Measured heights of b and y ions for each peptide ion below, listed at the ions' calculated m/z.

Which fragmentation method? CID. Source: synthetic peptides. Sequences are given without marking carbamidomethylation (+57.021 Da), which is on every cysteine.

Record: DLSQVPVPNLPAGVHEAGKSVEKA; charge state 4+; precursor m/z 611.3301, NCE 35
174.100	1	y3 2+
218.150	6	y2
221.134	1	y6 3+
229.118	73	b2
240.141	5	y7 3+
263.820	1	y8 3+
267.150	4	y5 2+
306.835	3	y9 3+
316.150	49	b3
331.198	4	y6 2+
347.193	8	y3
352.521	3	y10 3+
385.544	10	y11 3+
395.227	15	y8 2+
404.551	7	y12 3+
428.230	12	y13 3+
444.209	94	b4
446.261	9	y4
459.748	5	y9 2+
460.581	293	y14 3+
498.275	63	y15 3+
528.278	28	y10 2+
533.293	22	y5
536.290	25	y16 3+
543.277	622	b5
577.812	33	y11 2+
601.664	30	y18 3+
606.323	1	y12 2+
637.343	18	b19 3+
640.330	47	b6
641.841	31	y13 2+
661.388	23	y6
666.353	14	b20 3+
667.037	265	y20 3+
690.367	701	y14 2+
699.376	20	b21 3+
709.723	142	y21 3+
718.409	18	y7
739.398	809	b7
742.390	37	b22 3+
746.910	54	y15 2+
776.429	19	y23 3+
789.446	21	y8
803.931	59	y16 2+
827.433	12	b16 2+
836.451	26	b8
852.457	999	y17 2+
891.463	5	b18 2+
918.489	5	y9
950.494	397	b9
950.518	397	y19 2+
955.510	4	b19 2+
1000.052	31	y20 2+
1048.560	4	b21 2+
1055.548	2	y10
1063.578	30	b10
1107.598	2	y22 2+
1164.140	1	y23 2+
1211.638	1	y12
1288.690	1	b13
1387.758	1	b14

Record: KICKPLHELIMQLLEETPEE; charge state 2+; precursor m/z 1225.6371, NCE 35
374.156	47	y3
402.217	9	b3
475.203	45	y4
530.312	37	b4
604.246	14	y5
616.863	6	b10 2+
627.365	3	b5
682.383	13	b11 2+
733.289	21	y6
740.449	24	b6
746.412	16	b12 2+
802.954	39	b13 2+
846.373	34	y7
859.496	96	b14 2+
877.508	55	b7
912.458	6	y15 2+
924.018	147	b15 2+
959.457	22	y8
988.539	264	b16 2+
1006.550	81	b8
1025.032	38	y17 2+
1039.063	999	b17 2+
1087.515	85	y9
1087.589	85	b18 2+
1105.048	40	y18 2+
1119.634	101	b9
1152.110	310	b19 2+
1161.590	60	y19 2+
1218.556	1	y10
1232.718	87	b10
1331.640	9	y11
1363.759	118	b11
1444.724	11	y12
1491.817	101	b12
1573.767	21	y13
1604.901	106	b13
1710.825	18	y14
1717.986	135	b14
1823.910	2	y15
1847.028	87	b15
1920.962	30	y16
1976.071	66	b16

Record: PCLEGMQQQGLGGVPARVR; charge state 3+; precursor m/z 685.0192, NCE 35
215.648	4	y3 2+
251.166	3	y4 2+
258.091	86	b2
274.187	8	y2
299.693	19	y5 2+
349.227	5	y6 2+
371.175	44	b3
377.738	10	y7 2+
406.248	24	y8 2+
430.288	11	y3
462.791	9	y9 2+
491.301	39	y10 2+
500.217	105	b4
501.326	32	y4
555.331	60	y11 2+
557.239	33	b5
598.378	77	y5
619.360	113	y12 2+
683.389	2	y13 2+
688.279	3	b6
697.447	32	y6
748.909	91	y14 2+
754.468	35	y7
777.420	820	y15 2+
811.490	43	y8
816.338	26	b7
841.941	669	y16 2+
890.435	46	b17 2+
898.483	999	y17 2+
924.574	17	y9
939.969	88	b18 2+
944.396	28	b8
981.595	11	y10
1072.455	10	b9
1109.654	17	y11
1129.476	9	b10
1237.712	1	y12
1242.561	5	b11
1299.582	2	b12
1356.604	2	b13

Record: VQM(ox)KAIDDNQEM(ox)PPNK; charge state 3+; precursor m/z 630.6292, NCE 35
228.134	128	b2
252.136	2	b4 2+
261.156	11	y2
301.652	18	y5 2+
344.197	32	b6 2+
358.208	51	y3
366.173	32	y6 2+
375.170	53	b3
401.710	49	b7 2+
430.203	107	y7 2+
455.261	999	y4
459.223	124	b8 2+
487.224	137	y8 2+
503.265	32	b4
516.245	245	b9 2+
544.737	78	y9 2+
574.302	71	b5
580.274	579	b10 2+
602.251	761	y10 2+
602.297	761	y5
644.796	180	b11 2+
658.793	28	y11 2+
687.386	272	b6
694.312	282	y12 2+
718.313	586	b12 2+
731.339	961	y6
758.359	236	y13 2+
766.840	21	b13 2+
802.413	134	b7
815.366	48	b14 2+
831.877	893	y14 2+
859.398	179	y7
872.387	119	b15 2+
895.906	42	y15 2+
917.440	128	b8
973.441	47	y8
1031.483	71	b9
1088.468	24	y9
1159.541	17	b10
1203.495	23	y10
1288.584	4	b11
1316.579	3	y11
1387.616	1	y12
1435.619	8	b12

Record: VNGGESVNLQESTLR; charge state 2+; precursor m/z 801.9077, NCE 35
271.140	25	b3
288.203	42	y2
328.162	7	b4
389.251	52	y3
457.204	57	b5
476.283	216	y4
530.293	26	y9 2+
544.236	78	b6
573.809	59	y10 2+
605.325	437	y5
638.331	22	y11 2+
643.305	100	b7
695.352	437	y13 2+
733.384	501	y6
752.374	130	y14 2+
757.348	480	b8
846.468	219	y7
870.432	138	b9
960.511	999	y8
998.490	60	b10
1059.579	267	y9
1127.533	95	b11
1146.611	403	y10
1214.565	37	b12
1275.654	38	y11
1315.612	6	b13
1332.675	44	y12
1389.697	164	y13
1428.697	39	b14

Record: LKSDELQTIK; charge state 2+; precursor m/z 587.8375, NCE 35
242.186	133	b2
260.197	14	y2
287.148	3	b5 2+
329.218	26	b3
361.245	38	y3
407.719	2	b7 2+
423.732	6	y7 2+
444.245	54	b4
458.243	8	b8 2+
467.248	2	y8 2+
489.303	37	y4
514.785	5	b9 2+
531.295	269	y9 2+
573.288	31	b5
602.387	62	y5
686.372	30	b6
731.430	111	y6
814.430	33	b7
846.457	125	y7
915.478	105	b8
933.489	999	y8
1028.562	87	b9
1061.584	7	y9

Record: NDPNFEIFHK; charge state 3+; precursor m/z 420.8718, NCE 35
147.113	28	y1
216.124	16	y3 2+
230.077	999	b2
272.666	72	y4 2+
284.172	28	y2
327.130	18	b3
337.187	57	y5 2+
431.240	73	y3
441.173	17	b4
544.324	96	y4
557.751	29	b9 2+
573.783	703	y9 2+
588.241	18	b5
673.367	15	y5
717.284	31	b6
820.435	22	y6
830.368	1	b7
977.436	2	b8

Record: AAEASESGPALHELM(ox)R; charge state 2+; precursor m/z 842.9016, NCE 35
272.124	119	b3
322.154	59	y2
343.161	63	b4
430.193	95	b5
435.238	178	y3
520.271	65	y9 2+
559.236	92	b6
561.265	14	b12 2+
563.787	97	y10 2+
564.281	473	y4
628.309	232	y11 2+
646.268	76	b7
671.825	377	y12 2+
701.340	999	y5
703.289	127	b8
707.343	697	y13 2+
755.846	39	b15 2+
771.865	259	y14 2+
800.342	88	b9
807.383	250	y15 2+
814.424	539	y6
871.379	83	b10
885.461	57	y7
982.514	745	y8
984.463	235	b11
1039.535	897	y9
1121.522	436	b12
1126.567	827	y10
1250.565	241	b13
1255.610	168	y11
1342.642	247	y12
1363.649	118	b14
1413.679	33	y13
1510.684	120	b15
1542.722	8	y14